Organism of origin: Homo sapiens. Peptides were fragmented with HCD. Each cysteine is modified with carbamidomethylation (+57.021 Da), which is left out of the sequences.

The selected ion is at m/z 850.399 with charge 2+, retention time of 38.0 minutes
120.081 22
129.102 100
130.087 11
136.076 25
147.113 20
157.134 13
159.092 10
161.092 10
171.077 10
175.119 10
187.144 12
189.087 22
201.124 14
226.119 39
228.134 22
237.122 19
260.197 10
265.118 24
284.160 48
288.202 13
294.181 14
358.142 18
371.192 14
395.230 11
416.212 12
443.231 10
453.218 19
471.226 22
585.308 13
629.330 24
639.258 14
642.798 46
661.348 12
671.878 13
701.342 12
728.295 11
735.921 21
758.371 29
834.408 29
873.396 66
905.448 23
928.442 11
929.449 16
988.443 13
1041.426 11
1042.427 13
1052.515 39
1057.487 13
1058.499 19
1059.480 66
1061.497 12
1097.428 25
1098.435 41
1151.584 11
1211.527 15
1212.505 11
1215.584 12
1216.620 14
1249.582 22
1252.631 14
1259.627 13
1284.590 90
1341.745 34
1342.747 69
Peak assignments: y1 +K 147.113; y2 +F 294.181; y3 +T 395.230; y5 +SF 629.330; y6 +E 758.371; y7 +N[Deamidated] 873.396; y8 +W 1059.480; y10 +PQ 1284.590; y10++ 642.798; b2 +ST 189.087; b4 +LN 416.212; y1-H2O 129.102; y1-NH3 130.087; b2-H2O 171.077; b3-H2O 284.160; a2 161.092; imm F 120.081; imm W 159.092
Ranking:
- STLNPQWN[Deamidated]ESFTFK: 99%
Modified residues: deamidation on N8 | Theoretical neutral mass: 1698.7890 Da | Backbone bonds with an ion: 9 of 13 | Protein match: Protein kinase C alpha type (PRKCA, P17252) | Position in protein: 217-230 | Organism: Homo sapiens | Neutral mass: 1698.783 Da